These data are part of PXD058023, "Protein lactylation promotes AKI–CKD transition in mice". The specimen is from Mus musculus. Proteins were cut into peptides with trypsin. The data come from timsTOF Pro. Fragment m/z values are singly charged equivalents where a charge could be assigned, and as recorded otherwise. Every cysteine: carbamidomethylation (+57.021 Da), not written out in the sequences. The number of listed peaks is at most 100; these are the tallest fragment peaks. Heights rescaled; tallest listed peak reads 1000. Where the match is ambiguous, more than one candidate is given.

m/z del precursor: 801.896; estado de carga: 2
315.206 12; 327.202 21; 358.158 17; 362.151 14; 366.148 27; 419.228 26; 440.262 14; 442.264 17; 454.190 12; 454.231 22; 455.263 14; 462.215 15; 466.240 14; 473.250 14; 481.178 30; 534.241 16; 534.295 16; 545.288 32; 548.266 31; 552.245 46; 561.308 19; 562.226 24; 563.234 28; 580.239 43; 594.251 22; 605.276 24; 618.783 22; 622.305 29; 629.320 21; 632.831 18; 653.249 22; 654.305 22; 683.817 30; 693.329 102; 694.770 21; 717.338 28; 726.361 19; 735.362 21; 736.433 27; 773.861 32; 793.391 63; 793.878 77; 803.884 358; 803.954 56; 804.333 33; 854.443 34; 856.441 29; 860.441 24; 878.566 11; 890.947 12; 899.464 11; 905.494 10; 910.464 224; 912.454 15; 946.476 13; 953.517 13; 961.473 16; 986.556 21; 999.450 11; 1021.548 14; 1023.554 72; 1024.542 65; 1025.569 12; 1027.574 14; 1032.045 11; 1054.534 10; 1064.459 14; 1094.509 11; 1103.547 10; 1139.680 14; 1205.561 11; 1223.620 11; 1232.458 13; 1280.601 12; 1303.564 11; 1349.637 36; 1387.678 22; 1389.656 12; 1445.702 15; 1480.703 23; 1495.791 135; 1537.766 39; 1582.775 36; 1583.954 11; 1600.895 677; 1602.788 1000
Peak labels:
m/z 910.46: y8
m/z 1023.55: y9 +I
m/z 366.15: b3 +FAM[+15.9949]
m/z 481.18: b4 +D
m/z 580.24: b5 +V
m/z 693.33: b6 +I
m/z 562.23: b5-H2O
m/z 552.25: a5
m/z 793.39: p-NH3++
m/z 1602.79: p
Shortlist:
1. FAM[+15.9949]DVIGGKYNSAK[+86.0368], probability 20%
2. FAM[+15.9949]DVIGGK[+86.0368]YNSAK, probability 15%
Positional isomers that this scan does not fully resolve.
Precursor neutral mass: 1601.777 Da